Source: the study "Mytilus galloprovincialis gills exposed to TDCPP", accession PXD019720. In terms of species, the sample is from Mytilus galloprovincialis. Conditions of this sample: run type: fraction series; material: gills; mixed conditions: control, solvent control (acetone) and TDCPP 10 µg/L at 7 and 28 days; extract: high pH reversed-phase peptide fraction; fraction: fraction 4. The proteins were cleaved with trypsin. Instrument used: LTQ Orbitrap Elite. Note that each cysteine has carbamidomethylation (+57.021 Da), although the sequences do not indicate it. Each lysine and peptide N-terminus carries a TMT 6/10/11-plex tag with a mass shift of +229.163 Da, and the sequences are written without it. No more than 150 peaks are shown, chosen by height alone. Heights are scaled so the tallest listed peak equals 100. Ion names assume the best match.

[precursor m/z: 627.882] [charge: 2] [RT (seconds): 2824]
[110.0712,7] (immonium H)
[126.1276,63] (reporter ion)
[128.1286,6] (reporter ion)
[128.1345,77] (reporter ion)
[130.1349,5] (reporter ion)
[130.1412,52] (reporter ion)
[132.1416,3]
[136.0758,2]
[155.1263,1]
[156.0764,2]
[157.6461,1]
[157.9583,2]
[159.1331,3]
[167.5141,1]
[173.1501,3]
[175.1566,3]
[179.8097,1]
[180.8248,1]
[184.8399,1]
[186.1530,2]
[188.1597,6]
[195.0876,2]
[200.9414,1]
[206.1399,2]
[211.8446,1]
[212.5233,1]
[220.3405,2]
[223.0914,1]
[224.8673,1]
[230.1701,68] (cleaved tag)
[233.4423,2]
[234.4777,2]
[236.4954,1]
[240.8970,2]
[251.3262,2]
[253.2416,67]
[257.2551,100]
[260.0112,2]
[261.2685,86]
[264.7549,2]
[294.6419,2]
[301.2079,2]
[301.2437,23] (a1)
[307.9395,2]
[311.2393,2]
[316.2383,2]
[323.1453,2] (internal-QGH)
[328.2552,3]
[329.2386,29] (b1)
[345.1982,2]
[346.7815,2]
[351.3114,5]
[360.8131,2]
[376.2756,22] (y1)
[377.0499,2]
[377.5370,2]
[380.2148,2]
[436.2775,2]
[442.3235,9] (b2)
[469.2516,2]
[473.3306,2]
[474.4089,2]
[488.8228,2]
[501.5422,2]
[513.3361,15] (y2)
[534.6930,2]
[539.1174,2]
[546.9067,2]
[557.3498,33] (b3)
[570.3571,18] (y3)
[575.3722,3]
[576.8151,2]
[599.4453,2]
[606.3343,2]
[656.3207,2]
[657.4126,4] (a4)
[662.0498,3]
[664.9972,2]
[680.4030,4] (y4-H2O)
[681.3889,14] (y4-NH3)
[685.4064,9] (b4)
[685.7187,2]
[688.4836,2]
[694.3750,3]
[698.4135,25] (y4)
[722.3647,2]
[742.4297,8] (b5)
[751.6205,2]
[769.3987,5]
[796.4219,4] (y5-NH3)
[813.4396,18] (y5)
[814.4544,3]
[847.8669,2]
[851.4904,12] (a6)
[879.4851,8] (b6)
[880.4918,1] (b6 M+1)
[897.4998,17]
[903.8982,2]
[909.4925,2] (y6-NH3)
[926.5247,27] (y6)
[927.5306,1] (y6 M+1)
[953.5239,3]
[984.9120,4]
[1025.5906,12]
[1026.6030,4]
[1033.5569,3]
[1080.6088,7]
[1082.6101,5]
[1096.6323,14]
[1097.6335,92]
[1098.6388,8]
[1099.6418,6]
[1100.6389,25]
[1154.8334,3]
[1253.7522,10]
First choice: VIDQGHK
Match confidence: very high, 99%
Alternative assignments: nothing close
Modified residues: only the fixed ones | Molecular formula: C50[13C]8H97N13[15N]2O15 | Intensity explained: 48% | Backbone bonds with an ion: 6 of 6 | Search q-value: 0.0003 | Source protein: RRM domain-containing protein (MGAL_10B057599, A0A8B6C968) | Location: 73-79 | Protein's organism: Mytilus galloprovincialis | Order not fixed by the main ion series: none